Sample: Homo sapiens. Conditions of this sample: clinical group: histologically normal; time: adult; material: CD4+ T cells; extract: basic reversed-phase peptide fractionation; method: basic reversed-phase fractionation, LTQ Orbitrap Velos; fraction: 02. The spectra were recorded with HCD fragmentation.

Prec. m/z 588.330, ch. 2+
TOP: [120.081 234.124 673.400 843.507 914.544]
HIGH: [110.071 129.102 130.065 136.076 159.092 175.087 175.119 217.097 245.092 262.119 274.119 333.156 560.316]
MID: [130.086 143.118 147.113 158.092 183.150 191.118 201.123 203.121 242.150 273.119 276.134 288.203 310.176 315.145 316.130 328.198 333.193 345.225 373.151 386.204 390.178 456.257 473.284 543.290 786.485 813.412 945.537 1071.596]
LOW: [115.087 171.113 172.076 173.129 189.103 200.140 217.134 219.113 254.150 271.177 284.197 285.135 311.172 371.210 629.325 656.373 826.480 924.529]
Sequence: NFAGILSQGLR
How sure: firm, 99%
Mods: none
Chemical formula: C52H86N16O15
Monoisotopic mass: 1174.6459 Da
Bond coverage: 9 of 10
From protein: Poly [ADP-ribose] polymerase 1 (PARP1, P09874)
Location: 868-878
Protein's organism: Homo sapiens
Neutral mass: 1174.645 Da
Order taken from the database: N1-F2
Peaks accounted for: [(175.119, "y1"), (288.203, "y2"), (345.225, "y3"), (473.284, "y4"), (560.316, "y5"), (673.400, "y6"), (786.485, "y7"), (843.507, "y8"), (914.544, "y9"), (262.119, "b2"), (333.156, "b3"), (390.178, "b4"), (158.092, "y1-NH3"), (271.177, "y2-NH3"), (328.198, "y3-NH3"), (456.257, "y4-NH3"), (543.290, "y5-NH3"), (656.373, "y6-NH3"), (826.480, "y8-NH3"), (245.092, "b2-NH3"), (315.145, "b3-H2O"), (316.130, "b3-NH3"), (373.151, "b4-NH3"), (234.124, "a2"), (143.118, "int(GI-CO)"), (171.113, "int(GI)"), (173.129, "int(LS-CO)"), (191.118, "int(FA-CO)"), (201.123, "int(LS)"), (219.113, "int(FA)"), (242.150, "int(AGI)"), (273.119, "int(SQG)"), (276.134, "int(FAG)"), (284.197, "int(GIL)"), (386.204, "int(LSQG)"), (120.081, "imm. F")]